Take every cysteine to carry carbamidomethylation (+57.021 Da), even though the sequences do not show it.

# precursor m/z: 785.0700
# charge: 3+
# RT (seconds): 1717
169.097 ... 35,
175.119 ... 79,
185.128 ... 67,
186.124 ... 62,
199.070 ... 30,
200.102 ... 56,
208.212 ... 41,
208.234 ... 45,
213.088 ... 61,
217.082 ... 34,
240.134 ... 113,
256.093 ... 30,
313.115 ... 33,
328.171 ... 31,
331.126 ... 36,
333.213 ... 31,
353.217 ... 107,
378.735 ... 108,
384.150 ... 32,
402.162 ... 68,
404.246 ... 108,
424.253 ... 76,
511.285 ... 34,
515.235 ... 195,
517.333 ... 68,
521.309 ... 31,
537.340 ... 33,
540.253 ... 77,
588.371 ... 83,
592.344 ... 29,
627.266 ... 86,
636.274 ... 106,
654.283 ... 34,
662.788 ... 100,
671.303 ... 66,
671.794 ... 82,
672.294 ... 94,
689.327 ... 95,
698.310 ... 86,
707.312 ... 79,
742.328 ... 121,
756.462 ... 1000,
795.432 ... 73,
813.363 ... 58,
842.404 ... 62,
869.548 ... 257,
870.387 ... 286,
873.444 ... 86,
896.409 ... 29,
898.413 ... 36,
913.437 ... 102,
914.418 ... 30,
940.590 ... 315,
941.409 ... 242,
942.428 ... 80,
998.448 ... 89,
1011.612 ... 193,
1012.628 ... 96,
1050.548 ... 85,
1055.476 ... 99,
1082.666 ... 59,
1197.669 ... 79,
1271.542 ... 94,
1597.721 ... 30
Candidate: GGGRPDMAQAGGTDAAALPAALASVK, very strong
Mods: none
Chemical formula: C98H165N31O34S
Theoretical neutral mass: 2352.1856 Da
Error: +1.1 ppm
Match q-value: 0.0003
Measured neutral mass: 2352.188 Da
Order not shown by the fragments: G1-R4, P5-D6, M7-A8, A10-G11, P19-A20, S24-K26
Peak annotations: PA internal (169.097) | AL internal (185.128) | TD-H2O internal (199.070) | AQ internal (200.102) | PD internal (213.088) | TD internal (217.082) | PAA internal (240.134) | b4 (328.171) | GGTD internal (331.126) | y3 (333.213) | AALP internal (353.217) | y8 2+ (378.735) | y4 (404.246) | PAALA internal (424.253) | PAALAS internal (511.285) | y5 (517.333) | b6 (540.253) | y6 (588.371) | b14-H2O 2+ (627.266) | b14 2+ (636.274) | b15-H2O 2+ (662.788) | b15 2+ (671.794) | b15 2+ M+1 (672.294) | b16-H2O 2+ (698.310) | b16 2+ (707.312) | b8 (742.328) | y8 (756.462) | y9 (869.548) | b9 (870.387) | y10 (940.590) | b11 (998.448) | y11 (1011.612) | b12 (1055.476) | y12 (1082.666) | y13 (1197.669) | b14 (1271.542) | b18 (1597.721)

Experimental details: The proteins were cleaved with trypsin. Instrument and fragmentation method: Q Exactive, HCD.